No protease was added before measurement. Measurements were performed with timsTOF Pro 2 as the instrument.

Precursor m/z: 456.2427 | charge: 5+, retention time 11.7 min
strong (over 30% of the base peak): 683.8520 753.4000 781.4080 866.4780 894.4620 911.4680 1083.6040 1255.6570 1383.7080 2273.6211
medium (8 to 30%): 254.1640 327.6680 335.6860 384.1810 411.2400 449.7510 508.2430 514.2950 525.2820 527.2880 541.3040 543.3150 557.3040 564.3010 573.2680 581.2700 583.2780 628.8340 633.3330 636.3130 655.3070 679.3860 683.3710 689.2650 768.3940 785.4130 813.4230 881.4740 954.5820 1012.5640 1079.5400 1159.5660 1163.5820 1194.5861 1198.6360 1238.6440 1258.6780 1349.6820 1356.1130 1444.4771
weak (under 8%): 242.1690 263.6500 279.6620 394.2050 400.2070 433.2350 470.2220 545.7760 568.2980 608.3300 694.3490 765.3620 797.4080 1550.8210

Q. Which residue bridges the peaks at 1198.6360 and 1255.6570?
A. The separation is 57.0210, consistent with glycine (G) at residue mass 57.0215.

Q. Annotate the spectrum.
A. 557.3040 is y4, 785.4130 is y6, 449.7510 is y7++, 1083.6040 is y9, 1198.6360 is y10, 400.2070 is y10+++, 1255.6570 is y11, 1383.7080 is y12, 525.2820 is b4, 781.4080 is b6, 894.4620 is b7, 1079.5400 is b9, 1194.5861 is b10, 384.1810 is y3-NH3, 655.3070 is y5-NH3, 327.6680 is y5-H2O++, 768.3940 is y6-NH3, 881.4740 is y7-NH3, 1238.6440 is y11-NH3, 683.8520 is y12-NH3++, 508.2430 is b4-NH3, 636.3130 is b5-NH3, 753.4000 is a6, 866.4780 is a7, 541.3040 is int(IDRR)

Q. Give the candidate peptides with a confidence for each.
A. RRPDQQLQGDGKIIDRRPE
Probability correct: 0.99

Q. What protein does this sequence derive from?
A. SERPINE1 mRNA-binding protein 1 (Serbp1, Q6AXS5), residues 111 to 129.